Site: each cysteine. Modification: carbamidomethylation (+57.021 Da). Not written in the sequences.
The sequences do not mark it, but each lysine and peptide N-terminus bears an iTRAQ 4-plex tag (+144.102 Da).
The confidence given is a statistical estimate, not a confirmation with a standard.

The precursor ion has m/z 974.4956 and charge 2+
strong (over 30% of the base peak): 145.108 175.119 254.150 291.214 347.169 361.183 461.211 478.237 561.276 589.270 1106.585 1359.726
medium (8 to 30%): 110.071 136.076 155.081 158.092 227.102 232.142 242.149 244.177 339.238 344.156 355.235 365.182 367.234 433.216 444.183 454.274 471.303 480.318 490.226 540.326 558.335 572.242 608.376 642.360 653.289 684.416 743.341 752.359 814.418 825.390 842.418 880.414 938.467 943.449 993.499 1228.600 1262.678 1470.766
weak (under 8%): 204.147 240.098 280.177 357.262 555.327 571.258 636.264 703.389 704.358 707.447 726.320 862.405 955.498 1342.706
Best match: SDNQPGVLIQVYEGER, probability 99%
Precursor error: -2.7 ppm
Share of listed intensity explained: 75%
Neutral mass: 1946.977 Da
Order not shown by the fragments: G14-E15
Matched peaks: 136.08 imm(Y); 145.11 whole tag; 155.08 PG internal; 158.09 y_1-17; 175.12 y_1; 204.15 a_1; 232.14 b_1; 242.15 IQ internal; 254.15 PGV internal; 344.16 y_3-17; 347.17 b_2; 355.24 LIQ internal; 361.18 y_3; 367.23 PGVL internal; 433.22 a_3; 444.18 b_3-17; 461.21 b_3; 480.32 PGVLI internal; 490.23 y_4; 561.28 a_4; 571.26 b_4-18; 572.24 b_4-17; 589.27 b_4; 608.38 PGVLIQ internal; 636.26 y_5-17; 653.29 y_5; 726.32 b_6-17; 743.34 b_6; 752.36 y_6; 814.42 a_7; 825.39 b_7-17; 842.42 b_7; 862.41 y_7-18; 880.41 y_7; 938.47 b_8-17; 955.50 b_8; 993.50 y_8; 1106.59 y_9; 1262.68 y_11; 1342.71 y_12-17; 1359.73 y_12; 1470.77 y_13-17

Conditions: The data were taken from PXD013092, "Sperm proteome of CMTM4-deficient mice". This sample is of Mus musculus origin. The sample: material: sperm; itraq mix: Cmtm4 knockout and wild type. Proteins were cut into peptides with trypsin. The peptides were measured on Q Exactive.